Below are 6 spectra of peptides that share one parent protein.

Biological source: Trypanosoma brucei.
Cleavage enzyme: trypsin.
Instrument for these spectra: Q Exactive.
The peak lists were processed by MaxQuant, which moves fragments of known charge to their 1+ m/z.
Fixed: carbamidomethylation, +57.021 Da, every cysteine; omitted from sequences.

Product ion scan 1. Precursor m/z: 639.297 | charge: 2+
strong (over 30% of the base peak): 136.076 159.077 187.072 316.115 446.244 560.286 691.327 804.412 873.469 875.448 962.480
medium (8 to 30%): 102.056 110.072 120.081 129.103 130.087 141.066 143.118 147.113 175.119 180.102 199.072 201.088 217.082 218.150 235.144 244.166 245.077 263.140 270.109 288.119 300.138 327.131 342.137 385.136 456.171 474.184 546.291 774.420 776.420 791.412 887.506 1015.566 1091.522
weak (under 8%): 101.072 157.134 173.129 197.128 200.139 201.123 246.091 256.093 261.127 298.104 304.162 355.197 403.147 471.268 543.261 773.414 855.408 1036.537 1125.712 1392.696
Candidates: {"DAESAIMNPMAK": "99%"}
What each peak is: 102.056: immonium E, 129.103: y1-H2O, 130.087: y1-NH3, 147.113: y1, 159.077: a2, 187.072: b2, 199.072: int(ES-H2O), 200.139: y2-H2O, 201.088: int(AE), 201.123: y2-NH3, 217.082: int(ES), 218.150: y2, 246.091: int(MN), 288.119: a3, 298.104: b3-H2O, 300.138: int(PMA), 316.115: b3, 385.136: b4-H2O, 403.147: b4, 446.244: y4, 456.171: b5-H2O, 474.184: b5, 543.261: y5-NH3, 560.286: y5, 691.327: y6, 804.412: y7, 875.448: y8, 962.480: y9, 1091.522: y10

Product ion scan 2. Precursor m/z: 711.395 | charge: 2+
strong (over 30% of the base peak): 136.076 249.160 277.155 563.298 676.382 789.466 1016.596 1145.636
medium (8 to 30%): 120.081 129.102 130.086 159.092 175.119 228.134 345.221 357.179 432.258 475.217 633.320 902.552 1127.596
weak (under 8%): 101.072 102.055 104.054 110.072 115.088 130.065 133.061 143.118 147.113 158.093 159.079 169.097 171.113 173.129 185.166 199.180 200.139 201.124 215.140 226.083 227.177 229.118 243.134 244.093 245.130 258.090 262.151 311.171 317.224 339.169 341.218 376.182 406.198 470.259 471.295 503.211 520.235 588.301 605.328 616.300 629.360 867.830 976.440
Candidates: {"YLENLLIMSAVR": "99%"}
What each peak is: 102.055: immonium E, 104.054: immonium M, 136.076: immonium Y, 143.118: int(AV-CO), 158.093: y1-NH3, 171.113: int(AV), 175.119: y1, 199.180: int(LL-CO), 200.139: int(NL-CO), 215.140: int(LE-CO), 226.083: int(EN-H2O), 227.177: int(LL), 228.134: int(NL), 243.134: int(LE), 244.093: int(EN), 249.160: a2, 277.155: b2, 339.169: int(LEN-H2O), 341.218: int(NLL), 345.221: y3, 357.179: int(LEN), 406.198: b3, 432.258: y4, 470.259: int(LENL), 503.211: b4-NH3, 563.298: y5, 605.328: a5, 616.300: b5-NH3, 633.320: b5, 676.382: y6, 789.466: y7, 902.552: y8, 1016.596: y9, 1145.636: y10

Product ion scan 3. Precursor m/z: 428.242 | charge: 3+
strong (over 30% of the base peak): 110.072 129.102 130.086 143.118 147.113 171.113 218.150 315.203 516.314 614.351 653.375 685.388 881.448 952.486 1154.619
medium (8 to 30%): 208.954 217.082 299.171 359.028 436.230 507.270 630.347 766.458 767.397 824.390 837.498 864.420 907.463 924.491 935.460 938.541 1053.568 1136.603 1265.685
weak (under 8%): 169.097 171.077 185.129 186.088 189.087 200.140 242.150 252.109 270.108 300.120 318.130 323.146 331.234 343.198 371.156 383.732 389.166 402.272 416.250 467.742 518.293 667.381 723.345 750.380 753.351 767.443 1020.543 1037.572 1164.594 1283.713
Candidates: {"KTDTALHNAIAK": "99%"}
What each peak is: 110.072: immonium H, 129.102: y1-H2O, 130.086: y1-NH3, 147.113: y1, 185.129: int(AL), 186.088: int(NA), 189.087: int(TD-CO), 200.140: y2-H2O, 217.082: int(TD), 218.150: y2, 252.109: int(HN), 299.171: int(NAI), 300.120: int(TDT-H2O), 318.130: int(TDT), 323.146: int(HNA), 331.234: y3, 383.732: y7++, 389.166: int(TDTA), 402.272: y4, 436.230: int(ALHN), 467.742: b9-H2O++, 516.314: y5, 630.347: b6, 653.375: y6, 750.380: b7-NH3, 766.458: y7, 837.498: y8, 864.420: b8-NH3, 881.448: b8, 924.491: a9, 935.460: b9-NH3, 938.541: y9, 952.486: b9, 1053.568: y10, 1136.603: b11, 1154.619: y11

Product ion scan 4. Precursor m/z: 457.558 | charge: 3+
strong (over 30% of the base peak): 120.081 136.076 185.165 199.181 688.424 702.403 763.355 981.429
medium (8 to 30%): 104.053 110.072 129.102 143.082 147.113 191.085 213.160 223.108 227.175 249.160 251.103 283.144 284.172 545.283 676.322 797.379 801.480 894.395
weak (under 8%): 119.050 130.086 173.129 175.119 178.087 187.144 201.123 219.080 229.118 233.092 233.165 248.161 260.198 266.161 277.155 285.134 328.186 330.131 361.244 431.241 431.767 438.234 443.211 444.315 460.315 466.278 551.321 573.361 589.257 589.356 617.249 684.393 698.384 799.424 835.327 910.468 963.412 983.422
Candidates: {"LLYSMSMNFHK": "99%"}
What each peak is: 104.053: immonium M, 110.072: immonium H, 120.081: immonium F, 129.102: y1-H2O, 130.086: y1-NH3, 136.076: immonium Y, 147.113: y1, 191.085: int(SM-CO), 199.181: a2, 219.080: int(SM), 223.108: int(YS-CO), 227.175: b2, 233.092: int(YS-H2O), 249.160: int(LY-CO), 251.103: int(YS), 266.161: y2-H2O, 277.155: int(LY), 284.172: y2, 285.134: int(FH), 431.241: y3, 545.283: y4, 676.322: y5, 763.355: y6, 894.395: y7, 963.412: y8-H2O, 981.429: y8

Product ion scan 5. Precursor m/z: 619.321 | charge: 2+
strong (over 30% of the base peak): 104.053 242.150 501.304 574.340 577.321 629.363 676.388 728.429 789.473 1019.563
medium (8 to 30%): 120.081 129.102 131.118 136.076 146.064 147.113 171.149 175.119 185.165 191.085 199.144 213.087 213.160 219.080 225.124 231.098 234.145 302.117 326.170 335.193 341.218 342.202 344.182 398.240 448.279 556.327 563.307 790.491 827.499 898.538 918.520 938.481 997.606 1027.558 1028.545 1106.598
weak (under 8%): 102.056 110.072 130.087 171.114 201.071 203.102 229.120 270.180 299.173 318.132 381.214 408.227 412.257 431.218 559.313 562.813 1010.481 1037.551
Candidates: {"MSTELVEITSK": "99%"}
What each peak is: 102.056: immonium E, 104.053: immonium M, 129.102: y1-H2O, 130.087: y1-NH3, 147.113: y1, 191.085: a2, 201.071: b2-H2O, 219.080: b2, 234.145: y2, 302.117: b3-H2O, 318.132: int(STE), 326.170: int(TEL-H2O), 335.193: y3, 342.202: int(ELV), 344.182: int(TEL), 448.279: y4, 559.313: y5-H2O, 577.321: y5, 676.388: y6, 789.473: y7, 918.520: y8, 1019.563: y9, 1106.598: y10

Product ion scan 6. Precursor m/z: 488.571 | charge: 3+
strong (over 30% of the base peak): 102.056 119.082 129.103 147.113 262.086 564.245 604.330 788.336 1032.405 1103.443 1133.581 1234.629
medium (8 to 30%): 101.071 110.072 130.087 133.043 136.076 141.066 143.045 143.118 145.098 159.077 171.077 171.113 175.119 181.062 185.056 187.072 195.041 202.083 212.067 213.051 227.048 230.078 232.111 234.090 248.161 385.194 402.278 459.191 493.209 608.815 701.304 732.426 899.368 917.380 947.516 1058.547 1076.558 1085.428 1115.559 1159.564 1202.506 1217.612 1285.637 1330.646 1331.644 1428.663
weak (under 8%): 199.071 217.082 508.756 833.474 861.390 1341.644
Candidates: {"DNTGENTKDLQTK": "99%"}
What each peak is: 101.071: immonium Q, 102.056: immonium E, 129.103: y1-H2O, 130.087: y1-NH3, 147.113: y1, 202.083: a2, 212.067: b2-H2O, 213.051: b2-NH3, 230.078: b2, 248.161: y2, 604.330: y5, 608.815: y11-H2O++, 732.426: y6, 833.474: y7, 947.516: y8, 1058.547: y9-H2O, 1076.558: y9, 1133.581: y10, 1217.612: y11-NH3, 1234.629: y11, 1331.644: y12-NH3

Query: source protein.
Clathrin heavy chain (Tb10.70.0830, Q38B01).